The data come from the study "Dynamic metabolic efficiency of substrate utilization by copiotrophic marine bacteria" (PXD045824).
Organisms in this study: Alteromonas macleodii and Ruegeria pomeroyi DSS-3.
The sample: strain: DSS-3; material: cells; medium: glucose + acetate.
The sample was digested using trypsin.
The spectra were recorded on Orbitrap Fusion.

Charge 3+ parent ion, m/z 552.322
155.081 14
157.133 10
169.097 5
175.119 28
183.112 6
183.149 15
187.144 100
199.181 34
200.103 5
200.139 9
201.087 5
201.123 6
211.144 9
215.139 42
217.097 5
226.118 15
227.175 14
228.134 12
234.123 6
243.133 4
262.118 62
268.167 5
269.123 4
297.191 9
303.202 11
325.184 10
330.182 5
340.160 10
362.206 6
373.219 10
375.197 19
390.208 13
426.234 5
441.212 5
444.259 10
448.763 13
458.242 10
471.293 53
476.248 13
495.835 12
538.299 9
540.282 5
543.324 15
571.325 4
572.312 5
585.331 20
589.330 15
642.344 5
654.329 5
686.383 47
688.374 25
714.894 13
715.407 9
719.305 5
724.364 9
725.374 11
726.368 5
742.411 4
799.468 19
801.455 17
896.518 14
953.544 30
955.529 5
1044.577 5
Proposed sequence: TIFNILGPLTNPAGVK, probability 0.99
Formula: C77H127N19O21; Calculated mass: 1653.9454 Da; Matched intensity: 68%; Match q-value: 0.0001; Protein match: Anthranilate phosphoribosyltransferase (trpD, Q5LRH8); Neutral mass: 1653.944 Da; Order taken from the database: T1-I2, P12-A13, G14-K16
Fragment ions:
ion	m/z
GP internal	155.081
PA internal	169.097
PL-CO internal	183.149
a2	187.144
IL-CO internal	199.181
NI-CO internal	200.139
PL internal	211.144
b2	215.139
PAG internal	226.118
IL internal	227.175
NI internal	228.134
FN-CO internal	234.123
FN internal	262.118
LGP internal	268.167
y3	303.202
PAGV internal	325.184
NPAG internal	340.160
b3	362.206
PLTN internal	426.234
y9 2+	448.763
b4-H2O	458.242
y5	471.293
b4	476.248
b5-H2O	571.325
b5-NH3	572.312
y6	585.331
b5	589.330
y7	686.383
b7-NH3	742.411
y8	799.468
y9	896.518
y10	953.544